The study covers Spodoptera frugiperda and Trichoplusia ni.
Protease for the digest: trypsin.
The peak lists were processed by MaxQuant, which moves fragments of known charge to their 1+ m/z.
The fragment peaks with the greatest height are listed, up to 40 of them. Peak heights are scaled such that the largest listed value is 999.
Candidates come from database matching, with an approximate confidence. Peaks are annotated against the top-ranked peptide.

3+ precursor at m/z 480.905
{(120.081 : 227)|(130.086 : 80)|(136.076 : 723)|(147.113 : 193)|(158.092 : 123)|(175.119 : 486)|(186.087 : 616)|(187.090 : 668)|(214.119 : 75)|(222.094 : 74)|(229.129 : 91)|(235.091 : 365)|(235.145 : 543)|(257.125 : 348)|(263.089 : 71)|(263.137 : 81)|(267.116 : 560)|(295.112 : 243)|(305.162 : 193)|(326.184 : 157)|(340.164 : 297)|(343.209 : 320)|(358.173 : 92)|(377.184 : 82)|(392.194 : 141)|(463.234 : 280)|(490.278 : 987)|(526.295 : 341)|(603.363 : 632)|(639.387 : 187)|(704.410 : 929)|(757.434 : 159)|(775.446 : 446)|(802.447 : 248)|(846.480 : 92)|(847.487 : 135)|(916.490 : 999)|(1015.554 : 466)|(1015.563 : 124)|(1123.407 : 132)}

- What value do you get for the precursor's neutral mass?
  Result 1439.693 Da; calc: (m/z − 1.00728) × 3.

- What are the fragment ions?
  - 130.086: y(1)-NH3
- 136.076: imm(Y)
- 147.113: y(1)
- 235.091: a(2)
- 263.089: b(2)
- 377.184: int YVN
- 526.295: y(4)
- 639.387: y(5)
- 802.447: y(6)
- 916.490: y(7)
- 1015.554: y(8)

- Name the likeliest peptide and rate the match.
  MMYVNYLHELK [confident]

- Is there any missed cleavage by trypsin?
  No site was missed.

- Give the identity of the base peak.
  The ion observed at m/z 916.490 is y(7). It represents the last 7 residues (NYLHELK), charge 1+.

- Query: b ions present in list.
  b2.